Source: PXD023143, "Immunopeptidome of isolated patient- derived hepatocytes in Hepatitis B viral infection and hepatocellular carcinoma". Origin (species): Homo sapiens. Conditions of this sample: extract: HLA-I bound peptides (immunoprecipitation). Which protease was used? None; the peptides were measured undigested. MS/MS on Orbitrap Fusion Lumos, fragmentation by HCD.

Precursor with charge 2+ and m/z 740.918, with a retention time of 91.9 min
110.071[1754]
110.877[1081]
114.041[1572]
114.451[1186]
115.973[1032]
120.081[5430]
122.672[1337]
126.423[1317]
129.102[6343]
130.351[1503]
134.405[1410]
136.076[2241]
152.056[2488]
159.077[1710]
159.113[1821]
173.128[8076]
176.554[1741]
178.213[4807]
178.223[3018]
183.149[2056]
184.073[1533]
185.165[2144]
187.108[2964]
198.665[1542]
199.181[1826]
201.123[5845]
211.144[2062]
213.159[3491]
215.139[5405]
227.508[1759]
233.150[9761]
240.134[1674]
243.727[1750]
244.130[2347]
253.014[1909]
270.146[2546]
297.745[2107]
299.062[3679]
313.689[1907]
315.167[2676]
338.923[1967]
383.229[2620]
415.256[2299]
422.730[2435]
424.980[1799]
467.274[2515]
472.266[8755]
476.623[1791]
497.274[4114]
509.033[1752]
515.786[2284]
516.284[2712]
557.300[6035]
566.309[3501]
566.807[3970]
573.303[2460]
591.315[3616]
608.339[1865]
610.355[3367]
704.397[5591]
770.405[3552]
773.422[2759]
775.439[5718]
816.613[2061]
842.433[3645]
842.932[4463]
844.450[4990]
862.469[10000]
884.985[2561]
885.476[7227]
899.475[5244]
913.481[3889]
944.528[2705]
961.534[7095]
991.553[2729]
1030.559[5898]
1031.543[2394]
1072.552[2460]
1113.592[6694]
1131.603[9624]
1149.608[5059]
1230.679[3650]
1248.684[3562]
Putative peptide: SLDKFLASVSTVLT
Confidence in the match: 0.99
Modified residues: none
Elemental formula: C67H113N15O22
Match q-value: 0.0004
Protein match: Hemoglobin subunit alpha (HBA1, P69905)
Protein positions: 125-138
Order taken from the database: S1-L2, D3-F5, S10-T11, L13-T14
Identified fragments: {"imm(F)": 120.081, "int. AS": 159.077, "int. SV-CO": 159.113, "a2": 173.128, "int. VL-CO": 185.165, "int. SV": 187.108, "b2": 201.123, "int. VL": 213.159, "y2-H2O": 215.139, "y2": 233.150, "int. DK": 244.130, "y4-H2O": 415.256, "b8-H2O++": 422.730, "b9-H2O++": 472.266, "b10-H2O++": 515.786, "b10-H2O++ 13C": 516.284, "b11-H2O++": 566.309, "b11-H2O++ 13C": 566.807, "b5-H2O": 573.303, "b5": 591.315, "b6": 704.397, "b7": 775.439, "b8-H2O": 844.450, "b8": 862.469, "b9": 961.534, "b10-H2O": 1030.559, "b10-NH3": 1031.543, "b11-H2O": 1131.603, "b11": 1149.608, "b12-H2O": 1230.679, "b12": 1248.684}